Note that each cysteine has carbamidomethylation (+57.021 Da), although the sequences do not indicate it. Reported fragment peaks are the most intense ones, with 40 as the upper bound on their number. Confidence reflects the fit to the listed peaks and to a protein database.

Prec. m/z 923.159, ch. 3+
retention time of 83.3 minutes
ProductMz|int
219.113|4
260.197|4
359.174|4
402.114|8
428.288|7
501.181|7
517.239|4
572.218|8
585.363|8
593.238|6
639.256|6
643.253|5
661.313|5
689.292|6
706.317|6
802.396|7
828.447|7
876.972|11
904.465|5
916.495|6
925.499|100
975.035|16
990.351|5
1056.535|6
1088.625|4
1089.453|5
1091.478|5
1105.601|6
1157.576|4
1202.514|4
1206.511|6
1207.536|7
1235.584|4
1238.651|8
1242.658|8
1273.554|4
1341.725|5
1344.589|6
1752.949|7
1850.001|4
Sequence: AFENMLIVPPGSGIVHQVNLEYLAR
Reliability: 90%
Not ruled out: n/a
Chemical formula: C126H199N33O35S | Species: Nasonia vitripennis
Explained peaks: 1105.601 y9; 1242.658 y10; 1341.725 y11; 828.447 y15^2; 1752.949 y16; 876.972 y16^2; 1850.001 y17; 925.499 y17^2; 975.035 y18^2; 219.113 b2; 593.238 b5; 706.317 b6; 916.495 y17-H2O^2; 689.292 b6-NH3; 359.174 internal NML

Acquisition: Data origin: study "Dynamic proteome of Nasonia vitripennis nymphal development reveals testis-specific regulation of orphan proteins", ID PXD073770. Origin (species): Nasonia vitripennis. Digestion was done with trypsin. These spectra were measured on Q Exactive HF.